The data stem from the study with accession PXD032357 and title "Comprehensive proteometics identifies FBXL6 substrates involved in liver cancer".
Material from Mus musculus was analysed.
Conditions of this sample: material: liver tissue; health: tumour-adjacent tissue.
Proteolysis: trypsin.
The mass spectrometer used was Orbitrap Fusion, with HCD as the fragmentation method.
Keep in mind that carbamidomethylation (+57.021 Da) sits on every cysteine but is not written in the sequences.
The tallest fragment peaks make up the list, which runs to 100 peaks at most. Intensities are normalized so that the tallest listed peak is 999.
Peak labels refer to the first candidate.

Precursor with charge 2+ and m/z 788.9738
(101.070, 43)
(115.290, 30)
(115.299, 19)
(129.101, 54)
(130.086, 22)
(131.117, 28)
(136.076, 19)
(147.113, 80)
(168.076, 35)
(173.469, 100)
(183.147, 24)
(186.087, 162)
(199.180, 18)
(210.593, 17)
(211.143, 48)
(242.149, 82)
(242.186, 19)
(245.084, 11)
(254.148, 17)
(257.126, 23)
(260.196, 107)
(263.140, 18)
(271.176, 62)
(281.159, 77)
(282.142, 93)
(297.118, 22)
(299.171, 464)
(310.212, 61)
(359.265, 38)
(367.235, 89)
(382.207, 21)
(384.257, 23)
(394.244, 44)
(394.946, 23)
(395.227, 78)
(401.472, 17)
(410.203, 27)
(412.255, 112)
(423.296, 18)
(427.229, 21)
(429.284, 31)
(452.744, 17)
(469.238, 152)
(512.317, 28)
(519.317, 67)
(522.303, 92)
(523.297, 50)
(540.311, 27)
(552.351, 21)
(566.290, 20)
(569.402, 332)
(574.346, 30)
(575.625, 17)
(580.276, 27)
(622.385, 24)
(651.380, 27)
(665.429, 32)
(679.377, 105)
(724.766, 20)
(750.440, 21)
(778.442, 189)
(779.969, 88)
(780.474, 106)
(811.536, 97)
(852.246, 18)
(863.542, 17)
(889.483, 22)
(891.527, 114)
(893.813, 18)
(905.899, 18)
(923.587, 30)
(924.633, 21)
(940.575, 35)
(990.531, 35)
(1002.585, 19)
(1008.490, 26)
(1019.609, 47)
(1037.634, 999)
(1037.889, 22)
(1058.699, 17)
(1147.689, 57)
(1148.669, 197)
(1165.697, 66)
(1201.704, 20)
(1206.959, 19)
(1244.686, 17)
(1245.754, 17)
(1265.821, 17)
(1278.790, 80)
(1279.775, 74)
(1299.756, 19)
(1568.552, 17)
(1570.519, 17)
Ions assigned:
147.113	y1
260.196	y2
359.265	y3
569.402	y5
811.536	y6
940.575	y7
1037.634	y8
519.317	y8++
1165.697	y9
1278.790	y10
186.087	b2
299.171	b3
412.255	b4
540.311	b5
129.101	y1-H2O
130.086	y1-NH3
242.186	y2-H2O
1019.609	y8-H2O
1147.689	y9-H2O
1148.669	y9-NH3
574.346	y9-H2O++
168.076	b2-H2O
281.159	b3-H2O
282.142	b3-NH3
394.244	b4-H2O
395.227	b4-NH3
522.303	b5-H2O
990.531	b8-H2O
1299.756	b11-H2O
101.070	a1
271.176	a3
384.257	a4
512.317	a5
779.969	prec-H2O++
183.147	internal PI-CO
211.143	internal PI
242.149	internal LQ
310.212	internal PIV
423.296	internal PIVL
469.238	internal PEK(gg)
552.351	internal K(gg)PIV
566.290	internal PEK(gg)P
679.377	internal PEK(gg)PI
778.442	internal PEK(gg)PIV
780.474	prec-H2O++ iso1
Rank 1: QGLLQPEK(gg)PIVLK
Confidence in the match: 50%
Also possible: QGILQPEK(gg)PIVLK, probability 50%
These differ only by I and L, which have the same mass.